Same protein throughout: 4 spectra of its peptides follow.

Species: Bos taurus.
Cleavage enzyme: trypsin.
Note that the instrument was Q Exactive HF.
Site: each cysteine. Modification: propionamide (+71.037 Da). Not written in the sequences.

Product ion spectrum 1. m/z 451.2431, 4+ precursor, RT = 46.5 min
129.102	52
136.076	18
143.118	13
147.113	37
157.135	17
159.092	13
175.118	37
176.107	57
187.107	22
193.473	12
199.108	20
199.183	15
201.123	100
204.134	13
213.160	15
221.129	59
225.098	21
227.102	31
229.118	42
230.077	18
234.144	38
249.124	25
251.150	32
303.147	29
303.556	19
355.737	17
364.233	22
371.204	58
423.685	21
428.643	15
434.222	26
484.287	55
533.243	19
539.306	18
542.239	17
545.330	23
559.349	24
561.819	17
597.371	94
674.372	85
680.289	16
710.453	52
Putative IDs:
1. FTCKEPTDVIIIHSK | 99%
Peak identities: [(147.113, "y1+"), (234.144, "y2+"), (371.204, "y3+"), (484.287, "y4+"), (597.371, "y5+"), (710.453, "y6+"), (249.124, "b2+"), (129.102, "y1-H2O+"), (221.129, "a2+"), (364.233, "internal IIH")]

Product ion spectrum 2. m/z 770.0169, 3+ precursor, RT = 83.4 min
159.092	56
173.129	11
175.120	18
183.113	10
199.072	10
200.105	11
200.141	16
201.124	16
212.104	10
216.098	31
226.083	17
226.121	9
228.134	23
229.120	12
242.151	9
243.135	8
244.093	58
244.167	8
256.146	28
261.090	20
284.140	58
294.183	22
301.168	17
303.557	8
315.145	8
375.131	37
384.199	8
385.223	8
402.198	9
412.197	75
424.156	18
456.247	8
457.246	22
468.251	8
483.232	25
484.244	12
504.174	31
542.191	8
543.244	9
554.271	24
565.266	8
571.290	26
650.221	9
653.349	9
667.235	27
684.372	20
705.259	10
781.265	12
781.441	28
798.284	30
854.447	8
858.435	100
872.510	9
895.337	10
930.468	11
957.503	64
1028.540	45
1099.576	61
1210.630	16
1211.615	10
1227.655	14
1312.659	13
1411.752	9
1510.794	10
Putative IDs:
1. NEMEYMPWQAAVSSLNYFK | 99%
Peak identities: [(294.183, "y2+"), (457.246, "y3+"), (571.290, "y4+"), (684.372, "y5+"), (858.435, "y7+"), (957.503, "y8+"), (1028.540, "y9+"), (1099.576, "y10+"), (1227.655, "y11+"), (1510.794, "y13+"), (244.093, "b2+"), (375.131, "b3+"), (504.174, "b4+"), (667.235, "b5+"), (798.284, "b6+"), (895.337, "b7+"), (554.271, "y4-NH3+"), (1210.630, "y11-NH3+"), (226.083, "b2-H2O+"), (650.221, "b5-NH3+"), (781.265, "b6-NH3+"), (216.098, "a2+"), (173.129, "internal SL-CO"), (183.113, "internal SL-H2O"), (200.105, "internal QA"), (200.141, "internal LN-CO"), (201.124, "internal SL"), (228.134, "internal LN"), (242.151, "internal AAV"), (256.146, "internal PW-CO"), (261.090, "internal EM"), (284.140, "internal PW"), (315.145, "internal WQ"), (402.198, "internal SSLN"), (412.197, "internal PWQ"), (424.156, "internal MEY"), (483.232, "internal PWQA"), (159.092, "imm. W")]

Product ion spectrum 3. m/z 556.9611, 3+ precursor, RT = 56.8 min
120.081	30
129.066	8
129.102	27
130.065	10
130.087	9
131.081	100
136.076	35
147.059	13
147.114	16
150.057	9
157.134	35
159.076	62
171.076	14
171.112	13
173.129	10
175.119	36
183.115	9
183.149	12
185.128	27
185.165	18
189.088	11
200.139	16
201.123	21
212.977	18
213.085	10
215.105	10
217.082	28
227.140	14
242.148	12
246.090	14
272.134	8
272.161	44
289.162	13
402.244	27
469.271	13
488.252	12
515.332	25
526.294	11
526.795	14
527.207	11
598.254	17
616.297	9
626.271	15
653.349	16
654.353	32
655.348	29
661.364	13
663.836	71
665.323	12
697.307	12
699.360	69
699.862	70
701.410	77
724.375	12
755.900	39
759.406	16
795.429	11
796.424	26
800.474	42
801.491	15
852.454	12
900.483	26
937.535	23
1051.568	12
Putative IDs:
1. SALACTNHVWLLNR | 99%
Peak identities: [(175.119, "y1+"), (289.162, "y2+"), (402.244, "y3+"), (515.332, "y4+"), (701.410, "y5+"), (800.474, "y6+"), (937.535, "y7+"), (469.271, "y7++"), (1051.568, "y8+"), (526.294, "y8++"), (663.836, "y10++"), (699.360, "y11++"), (755.900, "y12++"), (159.076, "b2+"), (272.161, "b3+"), (272.134, "y2-NH3+"), (131.081, "a2+"), (157.134, "internal AL-CO"), (185.128, "internal AL"), (246.090, "internal AC"), (527.207, "internal CTNH"), (526.795, "y8++ M+1"), (699.862, "y11++ M+1")]

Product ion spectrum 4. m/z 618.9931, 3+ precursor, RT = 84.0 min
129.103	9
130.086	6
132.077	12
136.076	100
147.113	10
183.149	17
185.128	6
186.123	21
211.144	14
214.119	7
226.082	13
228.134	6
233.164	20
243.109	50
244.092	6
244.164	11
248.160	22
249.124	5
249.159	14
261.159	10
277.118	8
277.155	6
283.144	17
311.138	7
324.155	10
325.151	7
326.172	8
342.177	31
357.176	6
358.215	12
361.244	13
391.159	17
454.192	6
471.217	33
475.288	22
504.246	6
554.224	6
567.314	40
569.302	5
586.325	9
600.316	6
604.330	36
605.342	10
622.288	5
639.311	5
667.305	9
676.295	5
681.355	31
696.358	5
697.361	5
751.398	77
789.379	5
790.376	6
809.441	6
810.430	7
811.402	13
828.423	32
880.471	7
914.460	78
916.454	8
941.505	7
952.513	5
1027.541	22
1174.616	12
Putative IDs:
1. NQVEPIFLYFENLTK | 99%
Peak identities: [(147.113, "y1+"), (248.160, "y2+"), (361.244, "y3+"), (475.288, "y4+"), (604.330, "y5+"), (751.398, "y6+"), (914.460, "y7+"), (1027.541, "y8+"), (1174.616, "y9+"), (243.109, "b2+"), (342.177, "b3+"), (471.217, "b4+"), (681.355, "b6+"), (828.423, "b7+"), (941.505, "b8+"), (129.103, "y1-H2O+"), (130.086, "y1-NH3+"), (586.325, "y5-H2O+"), (226.082, "b2-NH3+"), (325.151, "b3-NH3+"), (454.192, "b4-NH3+"), (811.402, "b7-NH3+"), (183.149, "internal PI-CO"), (211.144, "internal PI"), (228.134, "internal QV"), (233.164, "internal IF-CO"), (244.092, "internal EN"), (249.124, "internal FE-CO"), (249.159, "internal LY-CO"), (261.159, "internal IF"), (277.118, "internal FE"), (277.155, "internal LY"), (283.144, "internal YF-CO"), (311.138, "internal YF"), (326.172, "internal VEP"), (357.176, "internal QVE"), (358.215, "internal PIF"), (391.159, "internal FEN"), (504.246, "internal FENL"), (554.224, "internal YFEN"), (136.076, "imm. Y")]
Apparently also in the isolation window: NVFDEAILAALEPPEPK, 3+, precursor 618.33. Ions: b2+ 214.119, y2+ 244.164, y5+ 567.314, b6+ 676.295, y6+ 696.358, b7+ 789.379, y7+ 809.441, y8+ 880.471

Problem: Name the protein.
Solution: Aminopeptidase N (ANPEP, P79098).

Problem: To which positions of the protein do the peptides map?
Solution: FTCKEPTDVIIIHSK (108-122), NEMEYMPWQAAVSSLNYFK (687-705), NQVEPIFLYFENLTK (723-737), SALACTNHVWLLNR (829-842).

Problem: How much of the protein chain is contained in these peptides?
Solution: 63 of 965 residues covered (7%).